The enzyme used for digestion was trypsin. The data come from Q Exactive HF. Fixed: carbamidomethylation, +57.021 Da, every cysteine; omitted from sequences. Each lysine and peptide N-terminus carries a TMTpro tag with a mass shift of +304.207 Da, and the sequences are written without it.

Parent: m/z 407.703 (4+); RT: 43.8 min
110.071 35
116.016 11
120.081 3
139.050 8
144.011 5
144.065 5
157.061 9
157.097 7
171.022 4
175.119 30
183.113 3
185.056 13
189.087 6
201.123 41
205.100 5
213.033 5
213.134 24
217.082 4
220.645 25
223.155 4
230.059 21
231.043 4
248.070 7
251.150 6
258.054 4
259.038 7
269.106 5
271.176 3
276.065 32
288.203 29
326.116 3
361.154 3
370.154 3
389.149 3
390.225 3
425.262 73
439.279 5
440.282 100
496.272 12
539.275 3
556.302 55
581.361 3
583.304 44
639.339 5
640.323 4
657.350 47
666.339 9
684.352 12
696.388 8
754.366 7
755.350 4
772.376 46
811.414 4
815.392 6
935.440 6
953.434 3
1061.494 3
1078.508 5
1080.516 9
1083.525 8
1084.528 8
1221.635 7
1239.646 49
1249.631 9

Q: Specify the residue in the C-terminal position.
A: R (arginine).

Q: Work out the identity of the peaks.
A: 110.071 (immonium H); 175.119 (y(1)); 189.087 (internal DT-CO); 213.134 (y(3)²⁺); 217.082 (internal DT); 223.155 (internal HL-CO); 251.150 (internal HL); 269.106 (internal MH); 271.176 (y(2)-NH3); 288.203 (y(2)); 370.154 (internal TMH); 425.262 (y(3)); 539.275 (y(4)-NH3); 556.302 (y(4)); 639.339 (y(5)-H2O); 640.323 (y(5)-NH3); 657.350 (y(5)); 754.366 (y(6)-H2O); 755.350 (y(6)-NH3); 772.376 (y(6)); 935.440 (y(7)); 953.434 (b(5)-H2O)

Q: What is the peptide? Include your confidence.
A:
1. CDIYDTMHLR (very high)

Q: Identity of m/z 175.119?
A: m/z 175.119 is labelled y(1), which refers to the last residue (R), charge 1+.

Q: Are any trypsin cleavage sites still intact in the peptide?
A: No missed sites.

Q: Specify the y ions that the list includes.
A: y1, y2, y3, y4, y5, y6 and y7.